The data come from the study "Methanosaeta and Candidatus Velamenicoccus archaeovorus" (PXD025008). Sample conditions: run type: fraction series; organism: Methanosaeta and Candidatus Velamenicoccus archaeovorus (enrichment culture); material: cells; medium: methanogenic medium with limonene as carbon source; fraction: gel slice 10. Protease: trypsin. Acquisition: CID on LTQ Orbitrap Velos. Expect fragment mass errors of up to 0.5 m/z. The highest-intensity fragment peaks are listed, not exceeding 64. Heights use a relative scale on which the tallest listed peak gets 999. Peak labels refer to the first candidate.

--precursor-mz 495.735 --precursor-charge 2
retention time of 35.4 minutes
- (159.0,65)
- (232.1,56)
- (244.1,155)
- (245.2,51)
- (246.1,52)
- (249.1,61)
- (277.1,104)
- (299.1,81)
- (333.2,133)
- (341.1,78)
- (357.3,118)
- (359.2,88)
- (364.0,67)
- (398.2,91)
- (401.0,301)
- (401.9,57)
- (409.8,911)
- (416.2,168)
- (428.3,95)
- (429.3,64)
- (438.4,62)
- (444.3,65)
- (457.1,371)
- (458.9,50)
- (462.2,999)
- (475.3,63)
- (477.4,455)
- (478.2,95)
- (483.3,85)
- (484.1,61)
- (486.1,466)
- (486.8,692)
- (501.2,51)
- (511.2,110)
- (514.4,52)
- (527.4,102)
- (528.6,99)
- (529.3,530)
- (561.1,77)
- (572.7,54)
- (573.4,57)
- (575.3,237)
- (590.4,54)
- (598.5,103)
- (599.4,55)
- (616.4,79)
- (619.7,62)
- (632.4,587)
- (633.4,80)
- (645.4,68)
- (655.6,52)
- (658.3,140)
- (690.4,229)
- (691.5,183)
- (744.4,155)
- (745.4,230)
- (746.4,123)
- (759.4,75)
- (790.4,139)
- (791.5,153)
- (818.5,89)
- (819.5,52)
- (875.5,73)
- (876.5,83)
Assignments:
232.1 y(2) +GR
333.2 y(3) +T
462.2 y(4) +E
575.3 y(5) +I
632.4 y(6) +G
818.5 y(7) +W
409.8 y(7)^2
359.2 b(3) +GDW
416.2 b(4) +G
529.3 b(5) +I
658.3 b(6) +E
759.4 b(7) +T
444.3 y(4)-H2O
341.1 b(3)-H2O
398.2 b(4)-H2O
511.2 b(5)-H2O
501.2 a(5)
486.8 parent-H2O^2
159.0 immonium W
633.4 y(6) iso1
819.5 y(7) iso1
Proposed peptides:
#1 GDWGIETGR, 0.99
Mods: none; Formula: C42H63N13O15; Bond coverage: 6 of 8